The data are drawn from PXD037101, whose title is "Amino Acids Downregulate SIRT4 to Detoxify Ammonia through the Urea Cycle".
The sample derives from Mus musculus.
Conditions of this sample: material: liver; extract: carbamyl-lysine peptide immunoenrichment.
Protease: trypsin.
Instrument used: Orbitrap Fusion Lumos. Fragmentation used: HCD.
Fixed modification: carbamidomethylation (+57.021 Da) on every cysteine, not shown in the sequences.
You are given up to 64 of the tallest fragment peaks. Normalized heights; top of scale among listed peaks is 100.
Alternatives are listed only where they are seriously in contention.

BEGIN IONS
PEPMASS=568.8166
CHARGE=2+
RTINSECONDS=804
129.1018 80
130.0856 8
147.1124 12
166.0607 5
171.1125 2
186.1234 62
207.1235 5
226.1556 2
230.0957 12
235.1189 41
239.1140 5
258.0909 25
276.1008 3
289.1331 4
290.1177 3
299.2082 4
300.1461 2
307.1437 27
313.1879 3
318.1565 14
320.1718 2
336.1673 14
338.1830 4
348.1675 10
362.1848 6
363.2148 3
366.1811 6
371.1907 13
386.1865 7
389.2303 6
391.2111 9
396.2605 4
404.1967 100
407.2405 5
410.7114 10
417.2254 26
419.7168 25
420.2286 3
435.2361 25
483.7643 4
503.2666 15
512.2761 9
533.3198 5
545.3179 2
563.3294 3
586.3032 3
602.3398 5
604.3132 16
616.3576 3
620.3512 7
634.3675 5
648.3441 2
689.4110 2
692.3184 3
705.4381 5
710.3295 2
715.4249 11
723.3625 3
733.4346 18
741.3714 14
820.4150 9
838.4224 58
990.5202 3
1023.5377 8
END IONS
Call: IGKPHTVPCK
P(correct): 0.99
PTMs: only the fixed ones; Cleavages seen: 9 of 9; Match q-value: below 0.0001; Protein: Small ribosomal subunit protein uS5 (Rps2, P25444); Position in protein: 174-183; Taxon: Mus musculus; Order taken from the database: none
Matched peaks:
129.1018 → y1-H2O
130.0856 → y1-NH3
147.1124 → y1
171.1125 → b2
186.1234 → int GK
207.1235 → int PH-CO
226.1556 → int KP
230.0957 → int PC-CO
235.1189 → int PH
239.1140 → int HT
258.0909 → int PC
289.1331 → y2-H2O
290.1177 → y2-NH3
299.2082 → b3
307.1437 → y2
318.1565 → int PHT-H2O
320.1718 → int HTV-H2O
336.1673 → int PHT
338.1830 → int HTV
362.1848 → y6-H2O^2
363.2148 → int KPH
371.1907 → y6^2
386.1865 → y3-H2O
396.2605 → b4
404.1967 → y3
407.2405 → b8-NH3^2
410.7114 → y7-H2O^2
419.7168 → y7^2
435.2361 → int PHTV
483.7643 → y8^2
503.2666 → y4
512.2761 → y9^2
533.3198 → b5
586.3032 → y5-H2O
604.3132 → y5
616.3576 → b6-H2O
634.3675 → b6
692.3184 → int PHTVPC
705.4381 → a7
715.4249 → b7-H2O
723.3625 → y6-H2O
733.4346 → b7
741.3714 → y6
820.4150 → y7-H2O
838.4224 → y7
990.5202 → b9
1023.5377 → y9